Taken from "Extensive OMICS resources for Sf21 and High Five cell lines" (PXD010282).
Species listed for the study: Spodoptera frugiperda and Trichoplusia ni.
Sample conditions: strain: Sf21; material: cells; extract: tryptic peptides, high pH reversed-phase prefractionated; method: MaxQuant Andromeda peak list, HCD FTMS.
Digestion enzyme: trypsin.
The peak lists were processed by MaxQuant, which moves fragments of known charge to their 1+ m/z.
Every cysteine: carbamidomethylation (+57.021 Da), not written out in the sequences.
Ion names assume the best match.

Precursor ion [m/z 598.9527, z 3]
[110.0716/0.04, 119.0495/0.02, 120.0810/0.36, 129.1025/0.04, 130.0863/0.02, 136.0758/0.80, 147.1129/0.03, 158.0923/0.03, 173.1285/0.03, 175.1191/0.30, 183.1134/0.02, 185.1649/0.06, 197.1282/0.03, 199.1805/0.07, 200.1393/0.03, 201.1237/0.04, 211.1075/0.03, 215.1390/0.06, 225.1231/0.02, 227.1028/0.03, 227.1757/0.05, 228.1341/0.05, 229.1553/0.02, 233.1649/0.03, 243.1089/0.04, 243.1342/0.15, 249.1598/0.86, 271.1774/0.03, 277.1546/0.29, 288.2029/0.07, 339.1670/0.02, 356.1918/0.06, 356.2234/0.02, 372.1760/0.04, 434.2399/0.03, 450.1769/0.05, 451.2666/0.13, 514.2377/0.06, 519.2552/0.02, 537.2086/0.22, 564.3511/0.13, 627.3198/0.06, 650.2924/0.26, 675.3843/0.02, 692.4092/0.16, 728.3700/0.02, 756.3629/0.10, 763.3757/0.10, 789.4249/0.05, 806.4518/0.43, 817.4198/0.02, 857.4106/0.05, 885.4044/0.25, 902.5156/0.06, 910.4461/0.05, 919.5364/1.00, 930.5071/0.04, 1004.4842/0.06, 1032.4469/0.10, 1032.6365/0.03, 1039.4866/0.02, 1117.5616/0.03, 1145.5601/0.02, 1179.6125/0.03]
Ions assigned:
y1: 175.1191
y3: 450.1769
y4: 537.2086
y5: 650.2924
y6: 763.3757
y7: 910.4461
y8: 1039.4866
b4: 514.2377
b5: 627.3198
b6: 756.3629
b7: 885.4044
b9: 1145.5601
y1-NH3: 158.0923
a6: 728.3700
a7: 857.4106
a9: 1117.5616
int LEE: 372.1760
immonium F: 120.0810
Peptide call: NRENLEEFLLSCDR (99%)
Modifications: only the fixed ones | Formula: C74H119N23O27S | Calculated mass: 1793.8366 Da | Precursor mass error: -0.2 ppm | Share of listed intensity explained: 27% | Residues the ladder does not order: N1-N4, C12-D13